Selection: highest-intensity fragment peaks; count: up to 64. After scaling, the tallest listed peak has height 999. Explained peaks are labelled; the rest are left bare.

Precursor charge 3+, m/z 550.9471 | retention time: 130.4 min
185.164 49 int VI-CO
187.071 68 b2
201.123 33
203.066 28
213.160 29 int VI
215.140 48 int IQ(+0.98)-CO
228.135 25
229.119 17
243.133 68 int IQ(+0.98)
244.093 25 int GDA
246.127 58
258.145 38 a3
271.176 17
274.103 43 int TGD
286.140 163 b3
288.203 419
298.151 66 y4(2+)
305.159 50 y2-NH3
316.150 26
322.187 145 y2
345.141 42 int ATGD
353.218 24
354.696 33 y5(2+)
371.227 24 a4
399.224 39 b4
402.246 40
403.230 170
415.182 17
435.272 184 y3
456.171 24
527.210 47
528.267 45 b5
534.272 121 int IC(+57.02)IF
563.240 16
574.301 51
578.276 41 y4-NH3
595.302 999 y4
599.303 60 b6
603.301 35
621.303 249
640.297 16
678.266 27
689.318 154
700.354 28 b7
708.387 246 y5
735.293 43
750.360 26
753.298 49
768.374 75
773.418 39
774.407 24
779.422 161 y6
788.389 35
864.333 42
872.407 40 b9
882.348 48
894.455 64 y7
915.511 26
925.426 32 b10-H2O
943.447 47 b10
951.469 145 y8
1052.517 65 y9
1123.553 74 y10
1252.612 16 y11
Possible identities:
1. ADVIQ(+0.98)ATGDAIC(+57.02)IFR (99%)
Modifications: deamidation on Q5 and carbamidomethylation on C12
Chemical formula: C71H115N19O24S
Intensity explained: 63%
Backbone bonds with an ion: 12 of 14
Protein: FACT complex subunit SSRP1 (SSRP1, Q08945)
Taxon: Homo sapiens
Precursor neutral mass: 1649.819 Da
Residues the ladder does not order: A1-D2, F14-R15

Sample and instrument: The sample analysed here came from Homo sapiens. Sample details: run type: fraction series; material: cell lysate tryptic digest; method: 2D SCX-RP UHPLC-MS/MS, long gradients; fraction: SCX 10 mM salt step. Peptides were produced with trypsin as the protease. Spectra were acquired by HCD fragmentation.